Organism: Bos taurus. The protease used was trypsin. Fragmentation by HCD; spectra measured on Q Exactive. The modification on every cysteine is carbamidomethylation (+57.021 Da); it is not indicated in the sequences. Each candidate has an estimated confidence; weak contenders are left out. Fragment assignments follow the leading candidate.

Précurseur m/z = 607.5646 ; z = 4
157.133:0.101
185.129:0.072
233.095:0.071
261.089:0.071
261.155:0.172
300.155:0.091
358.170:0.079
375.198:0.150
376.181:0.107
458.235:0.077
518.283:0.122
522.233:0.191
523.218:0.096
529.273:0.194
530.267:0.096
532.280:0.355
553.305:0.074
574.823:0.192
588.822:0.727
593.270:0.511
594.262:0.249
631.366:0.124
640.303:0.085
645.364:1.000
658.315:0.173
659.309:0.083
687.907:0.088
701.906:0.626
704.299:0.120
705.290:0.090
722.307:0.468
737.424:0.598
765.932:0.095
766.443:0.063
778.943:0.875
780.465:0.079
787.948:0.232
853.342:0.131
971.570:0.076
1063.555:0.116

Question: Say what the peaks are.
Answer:
261.155	y3 +GGK
375.198	y4 +N
522.233	y5 +M[+15.9949]
593.270	y6 +A
722.307	y7 +E
185.129	b2 +LA
300.155	b3 +D
1063.555	b9
532.280	b9 2+
588.822	b10 2+ +L
645.364	b11 2+ +L
701.906	b12 2+ +L
737.424	b13 2+ +A
787.948	b14 2+ +T
358.170	y4-NH3
458.235	y5-CH4SO
529.273	y6-CH4SO
658.315	y7-CH4SO
704.299	y7-H2O
705.290	y7-NH3
778.943	b14-H2O 2+
157.133	a2
233.095	int TM
261.089	int ME

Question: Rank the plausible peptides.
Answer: LADLIERDHLLLATMEAM[+15.9949]NGGK, high

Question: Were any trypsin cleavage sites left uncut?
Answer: No cut occurred after R7, so the count is 1.

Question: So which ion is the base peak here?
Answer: The annotation at m/z 645.364 is b11 2+, which stands for the first 11 residues (LADLIERDHLL), charge 2+.

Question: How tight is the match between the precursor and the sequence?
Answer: Error -0.2 ppm vs. calculated m/z 607.5647.

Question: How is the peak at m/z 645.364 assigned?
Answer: m/z 645.364 = b11 2+; the first 11 residues (LADLIERDHLL), charge 2+.